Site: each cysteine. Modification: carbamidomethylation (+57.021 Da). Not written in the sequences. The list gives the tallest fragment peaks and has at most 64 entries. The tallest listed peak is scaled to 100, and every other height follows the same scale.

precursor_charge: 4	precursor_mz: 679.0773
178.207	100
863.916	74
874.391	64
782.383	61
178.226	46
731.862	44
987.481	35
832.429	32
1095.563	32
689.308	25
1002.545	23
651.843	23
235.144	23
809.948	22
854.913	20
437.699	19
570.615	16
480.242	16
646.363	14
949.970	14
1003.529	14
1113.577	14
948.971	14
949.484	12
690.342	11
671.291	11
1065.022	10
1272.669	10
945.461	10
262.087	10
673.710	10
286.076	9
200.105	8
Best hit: AGSKESEQGLYTCTAQGIWKNEQK
ID confidence: probable
Not ruled out: -
Modified residues: only the fixed ones
Elemental formula: C115H181N33O41S
Monoisotopic mass: 2712.2813 Da
Mass error: -0.5 ppm
Share of listed intensity explained: 58%
Cleavages seen: 10 of 23
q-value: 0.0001
Taxon: Macaca mulatta
Measured neutral mass: 2712.280 Da
Residues whose order the peaks leave open: A1-E7, T14-Q16, G17-I18, K20-K24
Peak labels: 200.11: internal AQ; 262.09: internal TC; 437.70: b(9)²⁺; 646.36: y(5); 651.84: y(11)²⁺; 671.29: b(7)-H2O; 689.31: b(7); 731.86: y(12)²⁺; 782.38: y(13)²⁺; 832.43: y(6); 854.91: y(14)-H2O²⁺; 863.92: y(14)²⁺; 874.39: b(9); 948.97: y(16)²⁺; 987.48: b(10); 1002.55: y(8); 1113.58: y(9)-NH3

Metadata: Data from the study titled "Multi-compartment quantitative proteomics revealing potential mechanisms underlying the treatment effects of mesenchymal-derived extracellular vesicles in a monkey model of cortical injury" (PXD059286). Source organism: Macaca mulatta. Experimental condition: material: depleted plasma; health: cortical injury of primary motor cortex; time: 14 days after injury (before second infusion). The peptides result from digestion with trypsin. For these measurements the instrument was Orbitrap Fusion Lumos and fragmentation was done by HCD.